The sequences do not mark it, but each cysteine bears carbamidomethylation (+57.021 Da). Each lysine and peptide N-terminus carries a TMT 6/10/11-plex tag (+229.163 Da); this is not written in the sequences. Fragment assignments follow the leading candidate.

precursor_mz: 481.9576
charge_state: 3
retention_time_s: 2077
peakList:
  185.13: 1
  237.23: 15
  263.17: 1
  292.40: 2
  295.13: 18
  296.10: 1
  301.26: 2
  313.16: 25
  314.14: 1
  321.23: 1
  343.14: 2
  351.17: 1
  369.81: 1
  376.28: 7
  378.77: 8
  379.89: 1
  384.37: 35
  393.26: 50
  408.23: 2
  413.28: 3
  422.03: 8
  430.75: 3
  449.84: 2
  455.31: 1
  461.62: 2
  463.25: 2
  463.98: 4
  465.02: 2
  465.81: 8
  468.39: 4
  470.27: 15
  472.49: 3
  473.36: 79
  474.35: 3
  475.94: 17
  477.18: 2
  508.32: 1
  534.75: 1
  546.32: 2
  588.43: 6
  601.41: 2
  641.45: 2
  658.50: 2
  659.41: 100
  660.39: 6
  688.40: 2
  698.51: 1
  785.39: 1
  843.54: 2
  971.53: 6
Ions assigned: 376.28 [y1] | 473.36 [y2] | 237.23 [y2 2+] | 601.41 [y3] | 688.40 [y4] | 393.26 [y5 2+] | 301.26 [b1] | 546.32 [b4] | 659.41 [b5] | 378.77 [b6 2+] | 971.53 [b8] | 384.37 [y5-H2O 2+] | 413.28 [b7-H2O 2+] | 475.94 [precursor-H2O 3+] | 474.35 [y2 isotope] | 660.39 [b5 isotope]
Best hit: ASGTLPSQPK
Confidence in the match: almost certain
Chemical formula: C58[13C]8H112N14[15N]2O19
Calculated monoisotopic mass: 1442.8499 Da
Precursor mass error: +0.8 ppm
Intensity explained: 72%
Residues the ladder does not order: S2-T4

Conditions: Material from Homo sapiens was analysed. Recorded for this sample: run type: fraction series; strain: Jurkat; material: cells; health: T-cell acute lymphoblastic leukemia cell line; time: 4 hours; tmt channels: vehicle (DMSO) x3, ALV1 1 µM, ALV2 1 µM; fraction: 7. Proteins were subjected to digestion with trypsin. The measurements used Orbitrap Fusion Lumos as the mass spectrometer and CID for fragmentation. The fragment scans are low resolution (about ±0.5 m/z).